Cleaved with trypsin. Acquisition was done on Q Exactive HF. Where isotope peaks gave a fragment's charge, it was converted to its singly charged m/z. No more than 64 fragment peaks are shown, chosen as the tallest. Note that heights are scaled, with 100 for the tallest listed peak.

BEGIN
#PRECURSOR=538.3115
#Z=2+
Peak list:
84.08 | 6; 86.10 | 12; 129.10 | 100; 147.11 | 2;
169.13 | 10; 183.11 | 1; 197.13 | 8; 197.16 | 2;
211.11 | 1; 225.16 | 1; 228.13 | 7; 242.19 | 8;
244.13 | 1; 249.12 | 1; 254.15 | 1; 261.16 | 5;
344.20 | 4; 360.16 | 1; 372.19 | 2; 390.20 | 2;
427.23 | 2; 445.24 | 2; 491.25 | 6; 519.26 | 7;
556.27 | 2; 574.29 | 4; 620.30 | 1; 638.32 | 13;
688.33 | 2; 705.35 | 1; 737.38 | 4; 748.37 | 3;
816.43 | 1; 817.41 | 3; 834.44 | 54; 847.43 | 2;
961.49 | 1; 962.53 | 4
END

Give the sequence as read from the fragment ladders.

The precursor is at m/z 538.3115, its charge is 2+, and its neutral mass is 1074.608 Da.

y ladder from the C-terminus, baseline water + proton = 19.018:
y1 147.11: +128.09 = K
y2 261.16: +114.05 = N
y3 390.20: +129.04 = E
y4 491.25: +101.05 = T
y5 638.32: +147.07 = F
y6 737.38: +99.06 = V
y7 834.44: +97.06 = P
y8 962.53: +128.09 = K
Gap from the last y ion to MH+: 113.09 = L/I

The peptide that matches is IKPVFTENK, with a calculated mass of 1074.607 Da. Telling L from I takes more than these masses.

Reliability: 99%
Peak identities:
* 84.08 = immonium K-NH3
* 86.10 = immonium L/I
* 129.10 = y1-H2O+
* 147.11 = y1+
* 169.13 = internal-PV-CO
* 197.13 = internal-PV
* 225.16 = b2-NH3+
* 242.19 = b2+
* 244.13 = y2-NH3+
* 249.12 = internal-FT
* 261.16 = y2+
* 344.20 = internal-PVF
* 372.19 = y3-H2O+
* 390.20 = y3+
* 445.24 = internal-PVFT
* 491.25 = y4+
* 574.29 = internal-PVFTE
* 620.30 = y5-H2O+
* 638.32 = y5+
* 688.33 = internal-PVFTEN
* 737.38 = y6+
* 816.43 = y7-H2O+
* 817.41 = y7-NH3+
* 834.44 = y7+
* 962.53 = y8+